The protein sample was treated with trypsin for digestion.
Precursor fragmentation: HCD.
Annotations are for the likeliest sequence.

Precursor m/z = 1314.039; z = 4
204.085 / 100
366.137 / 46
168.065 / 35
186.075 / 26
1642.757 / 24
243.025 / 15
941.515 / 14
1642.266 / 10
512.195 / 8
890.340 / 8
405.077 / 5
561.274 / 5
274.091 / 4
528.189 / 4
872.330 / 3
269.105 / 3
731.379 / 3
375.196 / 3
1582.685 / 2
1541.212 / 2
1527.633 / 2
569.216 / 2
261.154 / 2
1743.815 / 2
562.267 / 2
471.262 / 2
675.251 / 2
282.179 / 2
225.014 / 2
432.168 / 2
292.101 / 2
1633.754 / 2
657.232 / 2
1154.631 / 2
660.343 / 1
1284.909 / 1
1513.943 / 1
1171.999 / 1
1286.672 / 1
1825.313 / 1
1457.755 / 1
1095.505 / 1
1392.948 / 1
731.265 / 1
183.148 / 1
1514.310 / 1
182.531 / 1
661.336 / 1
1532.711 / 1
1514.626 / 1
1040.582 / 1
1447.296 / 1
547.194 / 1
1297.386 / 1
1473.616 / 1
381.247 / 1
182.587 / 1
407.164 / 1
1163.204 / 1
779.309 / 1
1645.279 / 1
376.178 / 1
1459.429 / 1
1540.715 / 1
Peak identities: 261.15 y3 | 375.20 y4 | 561.27 y5 | 660.34 y6 | 731.38 y7 | 941.52 y9 | 471.26 y9^2 | 1040.58 y10 | 1154.63 y11 | 1457.76 y14 | 269.11 b2 | 432.17 b3 | 547.19 b4 | 675.25 b5 | 890.34 b7 | 872.33 b7-H2O | 168.07 ox HexNAc-2H2O | 186.08 ox HexNAc-H2O | 204.09 ox HexNAc | 366.14 ox HexHexNAc | 512.20 ox HexHexNAcFuc | 528.19 ox Hex2HexNAc | 1540.72 Y0^2 | 1642.27 Y1^2 | 282.18 internal-PIA | 381.25 internal-VPIA | 1541.21 Y0^2 13C | 1642.76 Y1^2 13C
Proposed peptide: MHYDQSQPPYYNVTAMNVPIAVWNGGK plus an N-glycan near 2173 Da; its composition is open, fairly confident
Observed mass: 5252.127 Da